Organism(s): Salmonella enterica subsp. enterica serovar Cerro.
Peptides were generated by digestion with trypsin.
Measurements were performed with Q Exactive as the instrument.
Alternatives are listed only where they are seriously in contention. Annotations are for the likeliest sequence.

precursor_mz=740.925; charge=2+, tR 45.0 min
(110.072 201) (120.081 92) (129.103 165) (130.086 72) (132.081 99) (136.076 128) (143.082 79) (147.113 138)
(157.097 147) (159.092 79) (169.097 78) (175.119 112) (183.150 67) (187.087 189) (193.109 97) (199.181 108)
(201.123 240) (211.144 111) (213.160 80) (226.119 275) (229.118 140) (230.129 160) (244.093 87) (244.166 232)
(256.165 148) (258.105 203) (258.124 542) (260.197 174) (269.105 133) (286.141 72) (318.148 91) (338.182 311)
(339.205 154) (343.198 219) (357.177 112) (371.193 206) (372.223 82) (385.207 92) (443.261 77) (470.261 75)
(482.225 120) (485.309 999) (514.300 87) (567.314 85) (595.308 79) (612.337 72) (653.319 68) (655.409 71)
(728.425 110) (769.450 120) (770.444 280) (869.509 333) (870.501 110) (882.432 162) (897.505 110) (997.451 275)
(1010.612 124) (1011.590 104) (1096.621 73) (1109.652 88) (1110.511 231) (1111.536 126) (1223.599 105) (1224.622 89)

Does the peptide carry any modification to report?
No, none.

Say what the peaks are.
147.113 → y1
260.197 → y2
485.309 → y4
655.409 → y6
770.444 → y7
869.509 → y8
1096.621 → y10
157.097 → b2
256.165 → b3
385.207 → b4
612.337 → b6
130.086 → y1-NH3
482.225 → b5-NH3
595.308 → b6-NH3
129.103 → a2
286.141 → internal GVE
339.205 → internal PQL
357.177 → internal ENL

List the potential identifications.
1) VGVENLVDAVPQLK 99%
Another precursor seems to contribute: AADIVLQAAIAAGAPK, 2+, precursor 740.43. Ions: b2 143.082, y2 244.166, b4 371.193, y4 372.223, y5 443.261, b5 470.261, y6 514.300